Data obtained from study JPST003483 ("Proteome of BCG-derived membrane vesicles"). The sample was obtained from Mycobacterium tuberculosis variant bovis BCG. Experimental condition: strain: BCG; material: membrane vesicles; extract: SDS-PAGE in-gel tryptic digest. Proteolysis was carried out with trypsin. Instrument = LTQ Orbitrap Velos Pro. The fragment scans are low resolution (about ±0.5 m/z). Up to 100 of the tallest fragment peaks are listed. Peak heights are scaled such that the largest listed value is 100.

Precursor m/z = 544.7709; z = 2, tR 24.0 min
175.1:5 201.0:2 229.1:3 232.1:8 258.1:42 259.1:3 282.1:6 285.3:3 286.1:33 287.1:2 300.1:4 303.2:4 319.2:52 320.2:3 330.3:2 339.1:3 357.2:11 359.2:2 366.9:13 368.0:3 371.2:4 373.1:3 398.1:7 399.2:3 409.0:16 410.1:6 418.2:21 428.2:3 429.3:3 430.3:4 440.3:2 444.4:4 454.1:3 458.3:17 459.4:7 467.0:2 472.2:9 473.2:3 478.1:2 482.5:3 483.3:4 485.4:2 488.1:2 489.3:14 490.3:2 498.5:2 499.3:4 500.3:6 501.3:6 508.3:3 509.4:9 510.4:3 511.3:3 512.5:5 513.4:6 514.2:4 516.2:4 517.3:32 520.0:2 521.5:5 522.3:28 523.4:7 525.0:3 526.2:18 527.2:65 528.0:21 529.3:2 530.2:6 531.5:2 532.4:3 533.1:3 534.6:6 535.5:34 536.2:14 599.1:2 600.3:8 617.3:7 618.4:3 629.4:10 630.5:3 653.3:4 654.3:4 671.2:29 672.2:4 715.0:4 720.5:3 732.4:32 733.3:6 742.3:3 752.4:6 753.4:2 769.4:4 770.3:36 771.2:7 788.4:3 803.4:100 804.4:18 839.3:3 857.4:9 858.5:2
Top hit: (cam)-DLADQAVSGR
Probability correct: 65%
Runners-up: D(cam)LADQAVSGR [20%]
Source protein: UPF0603 protein Rv2345 (Rv2345, P9WFJ5); Species: Mycobacterium tuberculosis
Fragment annotation for the first candidate:
mz,ion
175.1,y1
232.1,y2
319.2,y3
418.2,y4
489.3,y5
617.3,y6
732.4,y7
366.9,y7²⁺
803.4,y8
286.1,b2
357.2,b3
472.2,b4
671.2,b6
770.3,b7
857.4,b8
339.1,b3-H2O
653.3,b6-H2O
752.4,b7-H2O
839.3,b8-H2O
258.1,a2
535.5,precursor-H2O²⁺
473.2,b4 13C
490.3,y5 13C
618.4,y6 13C
672.2,b6 13C
733.3,y7 13C
753.4,b7-H2O 13C
771.2,b7 13C
804.4,y8 13C
858.5,b8 13C